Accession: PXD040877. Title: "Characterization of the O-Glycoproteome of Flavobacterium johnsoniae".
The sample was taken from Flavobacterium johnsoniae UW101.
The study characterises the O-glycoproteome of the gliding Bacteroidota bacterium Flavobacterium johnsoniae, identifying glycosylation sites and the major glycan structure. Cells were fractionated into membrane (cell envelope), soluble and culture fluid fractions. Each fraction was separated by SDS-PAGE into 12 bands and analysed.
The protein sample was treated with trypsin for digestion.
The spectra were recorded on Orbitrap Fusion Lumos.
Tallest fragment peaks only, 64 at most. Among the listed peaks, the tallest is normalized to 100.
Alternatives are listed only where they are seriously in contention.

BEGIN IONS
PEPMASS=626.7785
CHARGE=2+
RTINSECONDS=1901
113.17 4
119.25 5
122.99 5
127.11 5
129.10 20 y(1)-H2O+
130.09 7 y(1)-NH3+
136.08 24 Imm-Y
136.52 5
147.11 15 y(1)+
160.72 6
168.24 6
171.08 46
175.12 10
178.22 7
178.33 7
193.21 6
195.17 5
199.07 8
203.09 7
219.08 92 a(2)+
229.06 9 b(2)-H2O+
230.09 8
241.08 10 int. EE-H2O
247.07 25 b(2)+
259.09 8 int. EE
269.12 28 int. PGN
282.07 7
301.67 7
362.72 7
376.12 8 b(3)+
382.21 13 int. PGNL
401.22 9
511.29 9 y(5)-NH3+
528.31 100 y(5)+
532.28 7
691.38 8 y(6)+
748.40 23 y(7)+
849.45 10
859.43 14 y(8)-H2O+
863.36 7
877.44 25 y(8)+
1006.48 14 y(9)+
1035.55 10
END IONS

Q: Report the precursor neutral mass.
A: Evaluating 2 × (m/z − 1.00728) gives 1251.542 Da.

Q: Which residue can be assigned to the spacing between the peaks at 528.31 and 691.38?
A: They sit 163.07 apart, and that matches tyrosine (Y) (residue mass 163.06).

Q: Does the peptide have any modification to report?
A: No.

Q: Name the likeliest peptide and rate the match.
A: DMEEGYPGNLK
Confidence: 0.99
Other possibilities: none

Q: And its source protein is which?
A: Aldose 1-epimerase (Fjoh_1122, A5FKW4), residues 177 to 187.

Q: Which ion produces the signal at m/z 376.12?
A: m/z 376.12 is assigned as b(3)+, that is, the first 3 residues (DME), charge 1+.